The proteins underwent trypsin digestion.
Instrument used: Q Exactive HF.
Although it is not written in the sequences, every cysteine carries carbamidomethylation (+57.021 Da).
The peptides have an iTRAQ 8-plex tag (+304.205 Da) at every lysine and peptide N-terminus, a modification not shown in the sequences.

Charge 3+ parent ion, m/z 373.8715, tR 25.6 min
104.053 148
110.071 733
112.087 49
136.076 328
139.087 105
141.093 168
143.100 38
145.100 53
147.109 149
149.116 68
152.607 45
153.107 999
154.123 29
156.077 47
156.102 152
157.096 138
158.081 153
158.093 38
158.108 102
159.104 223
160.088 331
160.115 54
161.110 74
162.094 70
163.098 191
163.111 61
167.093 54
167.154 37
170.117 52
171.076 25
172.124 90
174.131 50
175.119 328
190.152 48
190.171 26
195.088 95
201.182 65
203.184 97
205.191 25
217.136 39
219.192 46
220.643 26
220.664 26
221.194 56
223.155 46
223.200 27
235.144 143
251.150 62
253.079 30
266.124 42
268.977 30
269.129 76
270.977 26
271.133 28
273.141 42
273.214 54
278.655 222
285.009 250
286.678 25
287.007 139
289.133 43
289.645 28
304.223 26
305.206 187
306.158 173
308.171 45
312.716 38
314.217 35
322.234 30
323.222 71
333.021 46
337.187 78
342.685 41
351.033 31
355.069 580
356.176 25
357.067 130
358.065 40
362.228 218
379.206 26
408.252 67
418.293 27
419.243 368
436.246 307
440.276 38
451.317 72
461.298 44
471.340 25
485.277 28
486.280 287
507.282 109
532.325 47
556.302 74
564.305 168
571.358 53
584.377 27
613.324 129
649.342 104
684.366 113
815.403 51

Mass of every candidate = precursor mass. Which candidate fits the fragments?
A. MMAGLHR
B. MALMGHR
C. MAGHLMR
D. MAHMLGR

Answer C: MAGHLMR. b and y ions that find a matching peak: 4 for A, 6 for B, 11 for C and 6 for D.

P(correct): 0.99
Ions assigned: 175.119 y1, 306.158 y2, 419.243 y3, 556.302 y4, 278.655 y4^2, 613.324 y5, 684.366 y6, 342.685 y6^2, 436.246 b1, 507.282 b2, 564.305 b3, 158.093 y1-NH3, 289.133 y2-NH3, 408.252 a1, 266.124 internal-AGH, 308.171 internal-GHL, 379.206 internal-AGHL, 104.053 M immonium, 110.071 H immonium, 112.087 R-NH3 immonium